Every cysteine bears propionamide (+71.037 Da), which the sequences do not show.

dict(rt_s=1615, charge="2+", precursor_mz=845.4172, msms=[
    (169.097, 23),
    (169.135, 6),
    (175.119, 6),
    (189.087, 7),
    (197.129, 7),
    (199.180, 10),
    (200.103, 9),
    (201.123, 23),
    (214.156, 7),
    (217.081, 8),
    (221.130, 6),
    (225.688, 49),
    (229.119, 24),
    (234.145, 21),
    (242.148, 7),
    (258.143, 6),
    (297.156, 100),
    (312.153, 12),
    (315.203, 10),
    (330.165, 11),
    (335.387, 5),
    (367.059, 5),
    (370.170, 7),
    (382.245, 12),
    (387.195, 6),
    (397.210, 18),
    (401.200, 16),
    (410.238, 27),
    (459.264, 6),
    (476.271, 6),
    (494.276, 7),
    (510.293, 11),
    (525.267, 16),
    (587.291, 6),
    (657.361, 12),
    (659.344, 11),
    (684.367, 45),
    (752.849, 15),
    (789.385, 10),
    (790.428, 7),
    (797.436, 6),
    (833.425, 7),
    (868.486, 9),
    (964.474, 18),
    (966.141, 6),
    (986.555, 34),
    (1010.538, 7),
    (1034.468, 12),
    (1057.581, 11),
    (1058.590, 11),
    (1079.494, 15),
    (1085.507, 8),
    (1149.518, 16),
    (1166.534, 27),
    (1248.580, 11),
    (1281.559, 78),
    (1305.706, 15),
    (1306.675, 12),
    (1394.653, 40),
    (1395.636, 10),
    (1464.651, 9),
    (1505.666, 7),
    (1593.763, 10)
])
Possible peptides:
#1 PAQLNSDGSYFLYSK - good
PTMs: none
Calculated monoisotopic mass: 1688.8046 Da
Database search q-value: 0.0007
Neutral mass: 1688.820 Da
Order taken from the database: P1-A2, G8-Y10, S14-K15
Ion assignments: 169.10 = b2 | 234.15 = y2 | 297.16 = b3 | 382.25 = a4 | 397.21 = y3 | 410.24 = b4 | 510.29 = y4 | 657.36 = y5 | 752.85 = y13-NH3^2 | 964.47 = y8 | 1079.49 = y9 | 1149.52 = y10-NH3 | 1166.53 = y10

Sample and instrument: Peptides were generated by digestion with trypsin. Instrument: Orbitrap Exploris 240; fragmentation: HCD.